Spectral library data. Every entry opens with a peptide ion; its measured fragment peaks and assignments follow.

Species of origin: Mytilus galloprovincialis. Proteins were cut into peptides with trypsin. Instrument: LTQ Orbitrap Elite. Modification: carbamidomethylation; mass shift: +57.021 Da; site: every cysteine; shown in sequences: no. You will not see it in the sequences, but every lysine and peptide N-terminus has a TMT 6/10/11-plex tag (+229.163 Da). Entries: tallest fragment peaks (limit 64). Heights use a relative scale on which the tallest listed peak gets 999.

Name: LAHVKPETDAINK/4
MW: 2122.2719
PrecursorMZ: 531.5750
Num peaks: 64
110.071 234 Imm-H
132.141 41
136.076 24
157.134 37
175.119 44
175.156 23
188.160 35
199.108 70
227.102 69
229.167 26
230.170 709 intact tag
248.181 23
253.242 493
255.261 477
257.267 41
261.268 999
301.244 73
313.245 31
315.260 45 a1
317.259 27
328.150 32 internal PET
329.239 107
330.270 75
343.255 92 b1
351.312 37
376.276 273 y1
386.261 115
402.255 53
414.292 301 b2
428.308 95
443.177 97 internal PETD
455.318 29
457.334 26
473.293 95 y2-NH3
473.329 262
483.313 24
490.319 776 y2
501.287 53
523.355 85 a3
551.351 310 b3
560.360 27
591.371 98
603.403 150 y3
636.391 99
650.418 99 b4
667.444 26
674.441 72 y4
735.461 100
800.431 112
828.465 34
834.528 44
849.548 28
850.551 67
852.554 29
899.504 58
904.567 32
905.567 112
906.567 312
908.570 61
1007.676 180 b5
1116.605 32 y8
1292.718 56
1293.710 63
1449.848 205 b9
Conf.: 99%

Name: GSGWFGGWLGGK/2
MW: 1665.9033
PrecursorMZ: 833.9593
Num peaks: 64
101.071 20
102.055 30
110.071 164
120.081 112 Imm-F
132.142 26
136.076 61
143.118 27
159.092 75 Imm-W
175.119 59
186.153 36
188.160 51
230.170 520 intact tag
248.181 128
253.242 674
255.249 35
257.255 743
261.269 999
282.145 32
287.192 24 b1
330.271 24
343.254 28
346.229 24 a2
351.311 26
376.276 79 y1
386.261 24
397.173 46
403.251 22 a3
431.245 56 b3
433.297 24 y2
446.206 21
490.318 100 y3
535.571 21
589.331 109 a4
602.481 21
603.403 62 y4
617.322 104 b4
642.976 23
664.365 28
736.396 50 a5
744.470 20
764.392 49 b5
789.477 30 y5
794.464 27
821.416 74 b6
846.501 41 y6
878.434 118 b7
887.545 24
903.249 20
903.527 107 y7
929.972 21
1036.516 80 a8
1050.594 93 y8
1064.516 75 b8
1076.464 26
1101.665 25
1103.757 29
1177.582 43
1235.627 25
1309.652 25
1363.837 25
1375.305 28
1508.778 122
1510.795 86
1511.779 58
Conf.: 99%

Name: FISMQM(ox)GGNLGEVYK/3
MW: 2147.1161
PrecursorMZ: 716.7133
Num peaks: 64
110.071 287
120.081 205 Imm-F
132.142 48
135.783 42
136.076 147 Imm-Y
143.118 44
172.289 44
175.119 111
221.005 40
228.135 43
230.170 616 intact tag
248.181 123
253.242 613
255.249 101
257.255 794
258.146 47
259.262 102
261.268 999
376.276 559 y1
377.239 97 b1
418.735 41
459.276 323
490.321 96 b2
507.316 97
539.341 211 y2
552.504 52
564.338 376
568.342 68
577.354 229 b3
596.334 73
606.848 53
638.404 131 y3
640.321 50
643.479 52
653.355 103
691.394 49
693.380 162
708.394 209 b4
767.446 69 y4
769.312 52
772.319 54
822.426 388
824.471 219 y5
836.453 245 b5
852.836 61
853.467 53
855.142 54
860.548 58
921.489 146
1009.464 66
1035.577 96
1118.639 79
1156.708 75
1156.932 67
1167.560 65
1274.726 167
1275.717 199
1276.736 120
1318.701 62
1331.421 96
1360.376 78
1485.339 111
1510.908 85
1541.388 74
Conf.: 99%